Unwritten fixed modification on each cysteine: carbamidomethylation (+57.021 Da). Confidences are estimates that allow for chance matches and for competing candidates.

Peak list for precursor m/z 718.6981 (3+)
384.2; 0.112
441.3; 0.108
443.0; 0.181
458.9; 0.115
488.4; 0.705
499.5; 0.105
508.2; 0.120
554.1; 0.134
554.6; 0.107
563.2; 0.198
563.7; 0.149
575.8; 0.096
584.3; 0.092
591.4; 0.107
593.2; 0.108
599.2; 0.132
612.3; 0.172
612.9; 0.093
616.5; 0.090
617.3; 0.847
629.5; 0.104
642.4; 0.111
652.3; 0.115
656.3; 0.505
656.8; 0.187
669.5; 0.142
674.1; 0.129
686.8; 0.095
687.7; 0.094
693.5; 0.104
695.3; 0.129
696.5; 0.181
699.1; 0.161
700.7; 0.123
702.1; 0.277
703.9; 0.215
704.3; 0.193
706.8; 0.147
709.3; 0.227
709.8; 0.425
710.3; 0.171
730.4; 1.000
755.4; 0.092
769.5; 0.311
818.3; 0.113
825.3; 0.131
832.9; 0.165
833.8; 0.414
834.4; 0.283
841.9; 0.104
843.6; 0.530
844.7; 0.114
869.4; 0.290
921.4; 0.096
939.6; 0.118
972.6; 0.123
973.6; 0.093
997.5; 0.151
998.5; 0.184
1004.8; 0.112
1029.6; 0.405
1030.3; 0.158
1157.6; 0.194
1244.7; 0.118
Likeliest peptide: YPSHAEALQQGELLEPLMK, probability 0.99
Chemical formula: C96H152N24O30S
Mass error: -4.7 ppm
Backbone bonds with an ion: 9 of 18
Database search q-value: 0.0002
Observed mass: 2153.072 Da
Ion assignments:
384.2; 0.112 unknown
441.3; 0.108 unknown
443.0; 0.181 unknown
458.9; 0.115 unknown
488.4; 0.705 y4
499.5; 0.105 b9++
508.2; 0.120 unknown
554.1; 0.134 unknown
554.6; 0.107 unknown
563.2; 0.198 b10++
563.7; 0.149 unknown
575.8; 0.096 unknown
584.3; 0.092 unknown
591.4; 0.107 unknown
593.2; 0.108 unknown
599.2; 0.132 unknown
612.3; 0.172 unknown
612.9; 0.093 unknown
616.5; 0.090 unknown
617.3; 0.847 y5
629.5; 0.104 unknown
642.4; 0.111 unknown
652.3; 0.115 unknown
656.3; 0.505 b12++
656.8; 0.187 unknown
669.5; 0.142 unknown
674.1; 0.129 unknown
686.8; 0.095 unknown
687.7; 0.094 unknown
693.5; 0.104 unknown
695.3; 0.129 unknown
696.5; 0.181 unknown
699.1; 0.161 unknown
700.7; 0.123 unknown
702.1; 0.277 unknown
703.9; 0.215 unknown
704.3; 0.193 unknown
706.8; 0.147 unknown
709.3; 0.227 unknown
709.8; 0.425 unknown
710.3; 0.171 unknown
730.4; 1.000 y6
755.4; 0.092 unknown
769.5; 0.311 b14++
818.3; 0.113 unknown
825.3; 0.131 unknown
832.9; 0.165 unknown
833.8; 0.414 b15++
834.4; 0.283 unknown
841.9; 0.104 unknown
843.6; 0.530 y7
844.7; 0.114 y7 13C
869.4; 0.290 b8
921.4; 0.096 unknown
939.6; 0.118 unknown
972.6; 0.123 y8
973.6; 0.093 y8 13C
997.5; 0.151 b9
998.5; 0.184 unknown
1004.8; 0.112 b18++
1029.6; 0.405 y9
1030.3; 0.158 unknown
1157.6; 0.194 y10
1244.7; 0.118 unknown

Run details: The sample is from Prymnesium parvum. Sample details: strain: 12B1; material: lyophilized cell pellet; extract: tryptic peptides (urea/SDS lysate). For digestion, trypsin was used. Instrument: Orbitrap Fusion; fragmentation: CID. Fragment masses are of low resolution, good to about 0.5 m/z.